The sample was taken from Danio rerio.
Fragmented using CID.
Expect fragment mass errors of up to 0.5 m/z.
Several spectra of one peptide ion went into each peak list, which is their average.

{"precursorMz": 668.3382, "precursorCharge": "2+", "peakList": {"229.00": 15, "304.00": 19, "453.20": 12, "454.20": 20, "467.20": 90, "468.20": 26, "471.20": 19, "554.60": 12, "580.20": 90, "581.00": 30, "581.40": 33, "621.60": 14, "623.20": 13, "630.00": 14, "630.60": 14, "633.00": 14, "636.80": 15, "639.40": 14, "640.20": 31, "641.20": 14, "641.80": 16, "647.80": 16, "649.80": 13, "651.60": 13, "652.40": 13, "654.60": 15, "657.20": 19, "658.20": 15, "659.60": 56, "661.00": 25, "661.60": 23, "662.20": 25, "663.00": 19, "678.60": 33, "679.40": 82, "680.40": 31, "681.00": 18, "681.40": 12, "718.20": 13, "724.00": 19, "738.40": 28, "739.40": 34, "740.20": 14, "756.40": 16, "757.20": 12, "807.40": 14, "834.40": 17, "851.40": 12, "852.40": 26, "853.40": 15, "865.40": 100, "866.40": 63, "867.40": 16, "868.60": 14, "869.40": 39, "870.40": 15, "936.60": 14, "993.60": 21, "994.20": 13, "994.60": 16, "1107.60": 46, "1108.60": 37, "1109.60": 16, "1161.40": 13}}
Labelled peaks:
b2: 229.00
y2: 304.00
b5-18: 453.20
b5-17: 454.20
y3: 467.20
y3+i: 468.20
b5: 471.20
y4: 580.20
b6-17: 640.20
b6-17+i: 641.20
b6: 657.20
parent-18^2: 659.60
y5: 679.40
y5+i: 680.40
b7-18: 738.40
b7: 756.40
b8-18: 851.40
b8-17: 852.40
b8-17+i: 853.40
y6: 865.40
y6+i: 866.40
b8: 869.40
b8+i: 870.40
y7: 936.60
y8: 993.60
y9: 1107.60
y9+i: 1108.60
b10: 1161.40
Best candidate: VENGAWVLYER
Probability correct: 99%
Molecular formula: C61H90N16O18; Monoisotopic mass: 1334.6619 Da